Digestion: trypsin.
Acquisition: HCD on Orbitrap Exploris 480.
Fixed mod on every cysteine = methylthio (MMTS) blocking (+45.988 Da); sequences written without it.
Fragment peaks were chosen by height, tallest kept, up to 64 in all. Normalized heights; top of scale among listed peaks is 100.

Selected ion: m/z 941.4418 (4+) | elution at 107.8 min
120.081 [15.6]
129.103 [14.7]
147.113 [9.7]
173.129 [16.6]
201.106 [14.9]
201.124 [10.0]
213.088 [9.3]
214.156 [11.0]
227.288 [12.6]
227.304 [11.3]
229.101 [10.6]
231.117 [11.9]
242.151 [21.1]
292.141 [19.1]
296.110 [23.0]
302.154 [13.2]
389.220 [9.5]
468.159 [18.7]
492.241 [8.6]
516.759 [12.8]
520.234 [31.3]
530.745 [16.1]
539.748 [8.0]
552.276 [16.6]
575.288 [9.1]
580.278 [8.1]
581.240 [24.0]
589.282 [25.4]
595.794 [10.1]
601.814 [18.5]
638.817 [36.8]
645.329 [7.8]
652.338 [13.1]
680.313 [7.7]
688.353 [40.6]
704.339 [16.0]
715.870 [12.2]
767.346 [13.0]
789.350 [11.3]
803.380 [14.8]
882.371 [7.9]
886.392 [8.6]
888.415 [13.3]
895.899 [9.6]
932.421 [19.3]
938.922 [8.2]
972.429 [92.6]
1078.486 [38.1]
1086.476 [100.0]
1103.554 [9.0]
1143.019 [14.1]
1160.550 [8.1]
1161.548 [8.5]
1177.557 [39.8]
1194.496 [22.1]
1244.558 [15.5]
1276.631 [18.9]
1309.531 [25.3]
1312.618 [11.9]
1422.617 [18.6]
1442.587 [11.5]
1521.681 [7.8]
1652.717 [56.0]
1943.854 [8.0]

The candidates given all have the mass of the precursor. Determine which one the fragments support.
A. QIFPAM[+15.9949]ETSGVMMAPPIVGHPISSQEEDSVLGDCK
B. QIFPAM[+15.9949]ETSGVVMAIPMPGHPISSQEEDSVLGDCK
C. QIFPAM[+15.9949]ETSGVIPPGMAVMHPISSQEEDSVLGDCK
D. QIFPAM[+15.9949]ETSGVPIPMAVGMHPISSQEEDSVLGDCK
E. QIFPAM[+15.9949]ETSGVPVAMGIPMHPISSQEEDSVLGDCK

B, peptide QIFPAM[+15.9949]ETSGVVMAIPMPGHPISSQEEDSVLGDCK. The b and y ions that match come to 14 for A, 19 for B, 14 for C, 14 for D and 14 for E.

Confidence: 0.90
Labelled peaks:
1086.476: y20^2+
972.429: y18^2+
1652.717: y15
1177.557: b11
1078.486: b10
520.234: int(PMPGH)
581.240: y5
296.110: y2
242.151: b2
292.141: int(PGH)
1276.631: b12
468.159: y4
173.129: int(IS-CO)
704.339: b6
120.081: immonium F
201.106: int(PM-CO)
129.103: y1-H2O
1143.019: y21^2+
302.154: int(VMA)
767.346: y7
231.117: int(VM)
1442.587: y13
214.156: a2
229.101: int(PM)
201.124: int(IS)
147.113: y1
389.220: b3
886.392: y16-H2O^2+
1943.854: y18
882.371: y8
1521.681: y29-NH3^2+
680.313: y6